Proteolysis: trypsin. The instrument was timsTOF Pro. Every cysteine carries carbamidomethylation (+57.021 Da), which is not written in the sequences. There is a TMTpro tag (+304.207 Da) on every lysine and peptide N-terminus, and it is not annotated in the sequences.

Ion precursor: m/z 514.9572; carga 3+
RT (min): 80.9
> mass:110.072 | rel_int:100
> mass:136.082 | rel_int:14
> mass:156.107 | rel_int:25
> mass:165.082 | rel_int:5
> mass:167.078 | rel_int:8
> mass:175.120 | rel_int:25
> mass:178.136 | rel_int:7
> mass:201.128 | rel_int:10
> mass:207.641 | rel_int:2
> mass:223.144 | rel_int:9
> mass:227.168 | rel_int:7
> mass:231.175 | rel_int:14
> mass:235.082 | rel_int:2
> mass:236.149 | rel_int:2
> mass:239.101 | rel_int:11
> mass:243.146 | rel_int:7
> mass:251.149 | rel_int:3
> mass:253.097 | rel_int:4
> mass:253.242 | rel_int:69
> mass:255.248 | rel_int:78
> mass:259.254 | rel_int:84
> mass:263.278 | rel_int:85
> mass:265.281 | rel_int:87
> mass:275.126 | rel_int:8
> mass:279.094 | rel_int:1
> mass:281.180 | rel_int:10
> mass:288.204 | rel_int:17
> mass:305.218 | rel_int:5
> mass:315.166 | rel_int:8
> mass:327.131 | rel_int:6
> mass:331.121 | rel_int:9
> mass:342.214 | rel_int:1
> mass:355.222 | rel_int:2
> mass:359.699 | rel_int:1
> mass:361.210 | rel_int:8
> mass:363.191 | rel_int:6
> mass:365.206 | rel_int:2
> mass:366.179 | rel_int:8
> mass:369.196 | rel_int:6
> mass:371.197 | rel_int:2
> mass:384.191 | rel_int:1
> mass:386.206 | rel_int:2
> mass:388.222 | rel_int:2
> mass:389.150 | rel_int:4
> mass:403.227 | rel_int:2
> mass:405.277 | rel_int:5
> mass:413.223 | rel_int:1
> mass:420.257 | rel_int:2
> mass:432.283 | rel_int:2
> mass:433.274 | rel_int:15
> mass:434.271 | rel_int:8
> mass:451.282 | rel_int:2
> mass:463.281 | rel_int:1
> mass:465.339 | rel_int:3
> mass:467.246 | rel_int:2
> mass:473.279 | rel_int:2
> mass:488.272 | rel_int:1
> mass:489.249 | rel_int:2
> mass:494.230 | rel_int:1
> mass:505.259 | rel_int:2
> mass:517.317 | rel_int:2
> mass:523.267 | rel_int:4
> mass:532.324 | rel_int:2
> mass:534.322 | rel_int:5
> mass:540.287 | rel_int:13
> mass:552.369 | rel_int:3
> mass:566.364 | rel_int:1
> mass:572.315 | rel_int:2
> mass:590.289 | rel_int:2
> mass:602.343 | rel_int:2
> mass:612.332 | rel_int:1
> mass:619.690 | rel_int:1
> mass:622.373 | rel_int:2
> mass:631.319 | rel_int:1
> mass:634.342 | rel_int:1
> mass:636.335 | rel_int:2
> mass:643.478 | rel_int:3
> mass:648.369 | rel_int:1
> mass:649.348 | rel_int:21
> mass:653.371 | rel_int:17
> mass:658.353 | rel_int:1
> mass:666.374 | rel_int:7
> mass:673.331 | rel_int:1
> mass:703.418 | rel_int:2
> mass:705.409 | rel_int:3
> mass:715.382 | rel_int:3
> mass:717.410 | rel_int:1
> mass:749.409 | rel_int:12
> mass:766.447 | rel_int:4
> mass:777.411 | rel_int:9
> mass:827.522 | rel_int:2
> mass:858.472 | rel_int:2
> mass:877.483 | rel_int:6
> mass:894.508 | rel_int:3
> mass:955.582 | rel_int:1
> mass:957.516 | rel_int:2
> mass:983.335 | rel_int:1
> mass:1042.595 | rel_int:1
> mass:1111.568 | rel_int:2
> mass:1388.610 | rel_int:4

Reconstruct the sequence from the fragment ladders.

Precursor (3+) at m/z 514.9572: neutral mass 1541.850 Da.

Reading the y ions from the C-terminus, with water plus a proton (19.018) as the start:
y1 175.120: +156.102 = R
y2 288.204: +113.084 = L/I
y3 403.227: +115.023 = D
y4 540.287: +137.060 = H
y5 653.371: +113.084 = L/I
y6 766.447: +113.076 = L/I
y7 894.508: +128.061 = Q
Whole peptide (MH+) minus the last y ion: 648.35 = residues left unassigned

b ladder, read from the N-terminal end, beginning with a proton (1.007):
b1 433.274: +432.267 = Q with the terminal +304.21
b2 534.322: +101.048 = T
b3 649.348: +115.026 = D
b4 777.411: +128.063 = Q

The peptide assignment is QTDQILHDIR, for which the calculated mass is 1541.849 Da. Caveat: nothing in these steps tells L from I.

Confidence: secure, 99%
Labelled peaks: 175.120 y1, 288.204 y2, 403.227 y3, 540.287 y4, 653.371 y5, 766.447 y6, 894.508 y7, 433.274 b1, 534.322 b2, 649.348 b3, 777.411 b4, 386.206 y3-17, 523.267 y4-17, 636.335 y5-17, 877.483 y7-17, 405.277 a1, 749.409 a4, 366.179 internal-LHD, 110.072 imm. H